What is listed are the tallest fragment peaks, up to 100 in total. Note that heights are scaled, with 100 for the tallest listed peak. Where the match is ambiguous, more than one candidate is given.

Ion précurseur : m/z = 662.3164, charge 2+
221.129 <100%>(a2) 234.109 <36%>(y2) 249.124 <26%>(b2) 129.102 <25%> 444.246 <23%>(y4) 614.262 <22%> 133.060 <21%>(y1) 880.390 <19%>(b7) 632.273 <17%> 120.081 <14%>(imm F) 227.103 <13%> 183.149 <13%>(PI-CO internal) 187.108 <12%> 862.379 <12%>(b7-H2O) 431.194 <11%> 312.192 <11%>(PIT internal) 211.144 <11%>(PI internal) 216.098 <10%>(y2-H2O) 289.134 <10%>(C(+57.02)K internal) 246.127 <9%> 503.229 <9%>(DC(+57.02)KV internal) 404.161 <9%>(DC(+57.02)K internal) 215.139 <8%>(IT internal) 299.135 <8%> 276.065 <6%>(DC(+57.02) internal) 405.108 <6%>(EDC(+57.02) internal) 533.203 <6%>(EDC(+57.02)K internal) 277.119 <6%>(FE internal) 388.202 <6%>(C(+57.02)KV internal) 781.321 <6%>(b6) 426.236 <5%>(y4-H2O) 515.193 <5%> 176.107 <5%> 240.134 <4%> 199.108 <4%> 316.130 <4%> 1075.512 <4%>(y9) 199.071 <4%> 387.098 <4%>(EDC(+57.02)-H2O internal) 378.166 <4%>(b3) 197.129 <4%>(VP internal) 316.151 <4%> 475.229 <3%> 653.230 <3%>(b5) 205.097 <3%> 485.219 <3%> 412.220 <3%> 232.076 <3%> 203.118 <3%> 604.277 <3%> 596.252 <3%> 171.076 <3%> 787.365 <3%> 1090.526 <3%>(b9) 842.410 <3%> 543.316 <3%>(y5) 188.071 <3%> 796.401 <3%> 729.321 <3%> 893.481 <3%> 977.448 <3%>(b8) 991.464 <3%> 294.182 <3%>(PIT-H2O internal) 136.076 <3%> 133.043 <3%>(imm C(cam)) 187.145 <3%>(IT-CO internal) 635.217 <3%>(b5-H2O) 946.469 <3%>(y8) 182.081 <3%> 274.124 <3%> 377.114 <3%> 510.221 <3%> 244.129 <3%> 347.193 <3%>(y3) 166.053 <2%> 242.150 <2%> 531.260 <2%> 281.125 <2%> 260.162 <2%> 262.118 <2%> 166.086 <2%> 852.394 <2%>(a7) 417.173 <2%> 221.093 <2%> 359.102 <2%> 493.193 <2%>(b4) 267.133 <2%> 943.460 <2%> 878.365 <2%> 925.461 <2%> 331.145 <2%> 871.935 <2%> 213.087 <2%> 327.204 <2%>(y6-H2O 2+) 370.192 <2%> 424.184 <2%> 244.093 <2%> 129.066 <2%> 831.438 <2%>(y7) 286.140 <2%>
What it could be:
* TFEDC(+57.02)KVPITN	0.99
Monoisotopic mass: 1322.6177 Da | Bond coverage: 9 of 10 | Observed mass: 1322.618 Da | Peptide ends: one end was not made by the enzyme | Residues whose order the peaks leave open: T1-F2

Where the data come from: Organism of origin: Caenorhabditis elegans. The sample: strain: syp-4::ha(ie29); gfp::cosa-1(meIs8); genotype: HA-tagged SYP-4, GFP-tagged COSA-1; material: meiotic nuclei from germline; time: young adult (48 hours after L1); medium: peptone-enriched nematode growth medium with E. coli OP50; treatment: bait: anti-HA antibody (SYP-4::HA); extract: anti-HA immunoprecipitation, in-gel digestion. Proteins were proteolysed with chymotrypsin.